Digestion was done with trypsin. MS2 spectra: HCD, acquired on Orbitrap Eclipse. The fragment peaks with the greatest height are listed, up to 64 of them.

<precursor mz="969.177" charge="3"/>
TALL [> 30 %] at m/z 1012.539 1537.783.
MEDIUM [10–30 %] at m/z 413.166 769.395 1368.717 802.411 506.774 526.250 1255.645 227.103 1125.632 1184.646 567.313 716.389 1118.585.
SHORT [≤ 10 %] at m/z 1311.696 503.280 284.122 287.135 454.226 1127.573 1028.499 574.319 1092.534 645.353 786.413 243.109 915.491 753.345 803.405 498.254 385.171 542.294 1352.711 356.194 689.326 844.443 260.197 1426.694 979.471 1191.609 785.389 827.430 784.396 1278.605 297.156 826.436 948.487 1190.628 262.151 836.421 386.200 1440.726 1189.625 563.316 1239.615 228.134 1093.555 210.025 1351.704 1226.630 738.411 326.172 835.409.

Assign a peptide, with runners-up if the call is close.
TGQVGVM(+15.99)LPEVQLPEGELPAQAAAGADLK
Posterior probability: 0.90

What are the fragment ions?
260.20 [y2] | 503.28 [y5] | 574.32 [y6] | 645.35 [y7] | 716.39 [y8] | 844.44 [y9] | 915.49 [y10] | 1012.54 [y11] | 506.77 [y11++] | 1125.63 [y12] | 563.32 [y12++] | 1311.70 [y14] | 1440.73 [y15] | 1537.78 [y16] | 769.40 [y16++] | 287.14 [b3] | 386.20 [b4] | 542.29 [b6] | 689.33 [b7] | 802.41 [b8] | 1028.50 [b10] | 1127.57 [b11] | 1255.65 [b12] | 1368.72 [b13] | 826.44 [y9-H2O] | 827.43 [y9-NH3] | 498.25 [y11-NH3++] | 738.41 [b8-CH4SO] | 784.40 [b8-H2O] | 785.39 [b8-NH3] | 1351.70 [b13-NH3] | 227.10 [PE internal] | 228.13 [QV internal] | 284.12 [PEG internal] | 297.16 [PAQ internal] | 326.17 [PEV internal] | 413.17 [PEGE internal] | 454.23 [PEVQ internal] | 526.25 [PEGEL internal] | 567.31 [PEVQL internal] | 1352.71 [b13-NH3 M+1]
Probable co-eluting peptide: NQLASWSDPTEETGPVAGILDTETLEK (3+), giving 243.11 [b2] | 356.19 [b3] | 948.49 [y8] | 1118.59 [y10] | 1189.63 [y11]